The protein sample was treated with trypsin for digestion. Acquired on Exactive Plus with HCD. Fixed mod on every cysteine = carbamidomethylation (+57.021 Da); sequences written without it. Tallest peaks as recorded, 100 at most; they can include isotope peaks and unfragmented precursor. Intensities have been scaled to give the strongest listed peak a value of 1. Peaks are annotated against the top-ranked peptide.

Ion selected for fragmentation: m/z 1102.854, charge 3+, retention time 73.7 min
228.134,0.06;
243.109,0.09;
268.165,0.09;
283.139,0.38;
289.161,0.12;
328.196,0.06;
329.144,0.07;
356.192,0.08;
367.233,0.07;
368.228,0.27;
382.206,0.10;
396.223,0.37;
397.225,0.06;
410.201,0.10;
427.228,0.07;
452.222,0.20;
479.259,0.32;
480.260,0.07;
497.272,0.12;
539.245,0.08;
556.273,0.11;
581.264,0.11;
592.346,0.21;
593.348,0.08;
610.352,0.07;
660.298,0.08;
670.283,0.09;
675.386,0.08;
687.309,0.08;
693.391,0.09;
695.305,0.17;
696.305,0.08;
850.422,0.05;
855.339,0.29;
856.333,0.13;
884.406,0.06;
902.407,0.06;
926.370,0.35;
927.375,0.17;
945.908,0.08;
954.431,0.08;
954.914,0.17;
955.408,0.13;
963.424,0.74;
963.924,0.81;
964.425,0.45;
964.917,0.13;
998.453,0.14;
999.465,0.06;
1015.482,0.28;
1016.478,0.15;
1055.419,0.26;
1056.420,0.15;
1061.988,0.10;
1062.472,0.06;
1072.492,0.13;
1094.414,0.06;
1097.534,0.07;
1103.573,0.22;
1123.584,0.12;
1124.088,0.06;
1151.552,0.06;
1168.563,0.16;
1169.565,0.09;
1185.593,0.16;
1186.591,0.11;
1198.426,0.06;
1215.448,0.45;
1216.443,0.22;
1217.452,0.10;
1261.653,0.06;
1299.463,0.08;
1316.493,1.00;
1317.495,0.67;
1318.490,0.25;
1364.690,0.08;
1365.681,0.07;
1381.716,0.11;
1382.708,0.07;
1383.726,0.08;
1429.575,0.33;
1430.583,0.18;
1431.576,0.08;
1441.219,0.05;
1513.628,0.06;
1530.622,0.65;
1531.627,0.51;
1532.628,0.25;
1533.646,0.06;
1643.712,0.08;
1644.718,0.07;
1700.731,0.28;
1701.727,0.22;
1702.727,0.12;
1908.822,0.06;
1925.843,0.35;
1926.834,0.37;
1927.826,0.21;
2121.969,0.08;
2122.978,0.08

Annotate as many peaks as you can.
289.161 = y(2)+; 452.222 = y(3)+; 581.264 = y(4)+; 695.305 = y(5)+; 855.339 = y(6)+; 926.370 = y(7)+; 1055.419 = y(8)+; 1215.448 = y(9)+; 1316.493 = y(10)+; 1429.575 = y(11)+; 1530.622 = y(12)+; 1643.712 = y(13)+; 1700.731 = y(14)+; 1925.843 = y(16)+; 963.424 = y(16)++; 2121.969 = y(18)+; 243.109 = b(3)+; 356.192 = b(4)+; 427.228 = b(5)+; 556.273 = b(6)+; 687.309 = b(7)+; 902.407 = b(9)+; 1015.482 = b(10)+; 1072.492 = b(11)+; 1185.593 = b(12)+; 1381.716 = b(14)+; 1198.426 = y(9)-NH3+; 1299.463 = y(10)-NH3+; 1908.822 = y(16)-NH3+; 954.431 = y(16)-H2O++; 954.914 = y(16)-NH3++; 410.201 = b(5)-NH3+; 539.245 = b(6)-NH3+; 670.283 = b(7)-NH3+; 998.453 = b(10)-NH3+; 1168.563 = b(12)-NH3+; 1364.690 = b(14)-NH3+; 328.196 = a(4)+; 228.134 = NL internal; 268.165 = GLP internal; 283.139 = PQG internal; 367.233 = GLPV internal; 382.206 = VPQG internal; 396.223 = PQGI internal; 479.259 = PVPQG internal; 497.272 = PQGIT internal; 592.346 = PVPQGI internal; 610.352 = PQGITI internal; 397.225 = PQGI internal M+1; 480.260 = PVPQG internal M+1; 593.348 = PVPQGI internal M+1; 696.305 = y(5)+ M+1; 927.375 = y(7)+ M+1; 955.408 = y(16)-NH3++ M+1; 963.924 = y(16)++ M+1; 964.425 = y(16)++ M+2; 999.465 = b(10)-NH3+ M+1; 1016.478 = b(10)+ M+1; 1056.420 = y(8)+ M+1; 1169.565 = b(12)-NH3+ M+1; 1186.591 = b(12)+ M+1; 1216.443 = y(9)+ M+1; 1217.452 = y(9)+ M+2; 1317.495 = y(10)+ M+1; 1318.490 = y(10)+ M+2; 1382.708 = b(14)+ M+1; 1430.583 = y(11)+ M+1; 1431.576 = y(11)+ M+2; 1531.627 = y(12)+ M+1; 1532.628 = y(12)+ M+2; 1644.718 = y(13)+ M+1; 1701.727 = y(14)+ M+1; 1702.727 = y(14)+ M+2; 1926.834 = y(16)+ M+1; 1927.826 = y(16)+ M+2; 2122.978 = y(18)+ M+1

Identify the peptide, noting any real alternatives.
GANLAEMTNIGLPVPQGITITCEACNEYNR
Chance of being right: 0.99
Alternatives: none

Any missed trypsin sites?
None present.

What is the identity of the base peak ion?
m/z 1316.493 is due to y(10)+, that is, the last 10 residues (TCEACNEYNR), charge 1+.

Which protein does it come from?
Pyruvate, phosphate dikinase (Moth_0607, Q2RKV2), residues 25 to 54; number of other genes with the same peptide: 1.